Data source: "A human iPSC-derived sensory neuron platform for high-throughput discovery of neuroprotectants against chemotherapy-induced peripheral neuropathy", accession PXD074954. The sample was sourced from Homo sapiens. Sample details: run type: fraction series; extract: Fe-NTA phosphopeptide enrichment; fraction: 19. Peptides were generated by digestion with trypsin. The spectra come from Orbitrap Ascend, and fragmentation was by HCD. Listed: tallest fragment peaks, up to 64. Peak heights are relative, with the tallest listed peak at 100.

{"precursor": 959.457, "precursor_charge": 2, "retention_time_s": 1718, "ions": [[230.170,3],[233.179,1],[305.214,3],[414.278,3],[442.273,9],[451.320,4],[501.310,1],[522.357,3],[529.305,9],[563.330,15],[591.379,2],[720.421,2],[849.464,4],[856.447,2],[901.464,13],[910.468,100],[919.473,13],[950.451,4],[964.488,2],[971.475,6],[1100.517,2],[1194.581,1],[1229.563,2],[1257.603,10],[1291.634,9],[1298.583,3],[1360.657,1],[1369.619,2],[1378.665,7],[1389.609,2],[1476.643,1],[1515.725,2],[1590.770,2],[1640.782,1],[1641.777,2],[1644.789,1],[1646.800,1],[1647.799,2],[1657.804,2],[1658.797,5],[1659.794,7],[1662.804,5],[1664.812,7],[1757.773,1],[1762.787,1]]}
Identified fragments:
451.32: y1
522.36: y2
1389.61: y9
1476.64: y10
442.27: b1
529.31: b2
856.45: b5
971.48: b6
1100.52: b7
1229.56: b8
591.38: y3-H3PO4
720.42: y4-H3PO4
849.46: y5-H3PO4
964.49: y6-H3PO4
1194.58: y8-H3PO4
1291.63: y9-H3PO4
1378.67: y10-H3PO4
1298.58: b9-H3PO4
1369.62: b10-H3PO4
414.28: a1
501.31: a2
910.47: p-H3PO4 2+
950.45: p-H2O 2+
305.21: whole tag
Peptide call: [TMTpro]-HSPTEDEES[Phospho]AK[TMTpro] (confident, 99%)
Theoretical neutral mass: 1916.9014 Da | Explained intensity: 66% | Bonds covered: 8 of 10 | Taxon: Homo sapiens | Stretches of unproven order: P3-E5